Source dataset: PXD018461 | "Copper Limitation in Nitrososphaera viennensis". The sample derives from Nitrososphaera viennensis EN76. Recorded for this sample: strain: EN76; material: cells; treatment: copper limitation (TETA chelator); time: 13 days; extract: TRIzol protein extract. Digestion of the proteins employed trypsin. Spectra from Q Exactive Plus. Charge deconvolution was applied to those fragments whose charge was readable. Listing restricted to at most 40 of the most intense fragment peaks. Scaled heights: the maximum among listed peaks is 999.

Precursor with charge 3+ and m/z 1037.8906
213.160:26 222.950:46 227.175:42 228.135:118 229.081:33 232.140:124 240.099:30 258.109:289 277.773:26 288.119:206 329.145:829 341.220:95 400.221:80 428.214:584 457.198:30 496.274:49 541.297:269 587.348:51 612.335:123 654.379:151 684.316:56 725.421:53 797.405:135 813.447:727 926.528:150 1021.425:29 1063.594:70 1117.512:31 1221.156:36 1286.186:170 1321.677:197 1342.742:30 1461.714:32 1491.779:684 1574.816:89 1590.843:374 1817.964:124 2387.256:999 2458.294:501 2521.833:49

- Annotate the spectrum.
  213.160,internal-VI
227.175,internal-IL
228.135,internal-QV
232.140,y2
240.099,internal-EQ-H2O
258.109,internal-EQ
329.145,b3
341.220,internal-QVI
400.221,a4
428.214,b4
541.297,b5
587.348,y5
654.379,b6
684.316,internal-PTEELN
725.421,b7
813.447,y7
926.528,y8
1063.594,y9
1286.186,y23++
1321.677,y11
1342.742,y24++
1491.779,y13
1590.843,y14
1817.964,y16
2387.256,y21
2458.294,y22

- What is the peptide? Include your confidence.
  AEQVILAPTEELNIVGLEEHLPELLEGR
Assignment confidence: very high, 99%

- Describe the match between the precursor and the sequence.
  m/z (calc) = 1037.8906; error = 0.0 ppm.

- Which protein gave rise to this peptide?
  AAA family ATPase, CDC48 subfamily (cdc48-5, A0A060HSK4), residues 101 to 128.

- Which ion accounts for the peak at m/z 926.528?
  m/z 926.528 is assigned as y8, that is, the last 8 residues (LPELLEGR), charge 1+.

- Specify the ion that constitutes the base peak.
  The signal at m/z 2387.256 is annotated y21: the last 21 residues (PTEELNIVGLEEHLPELLEGR), charge 1+.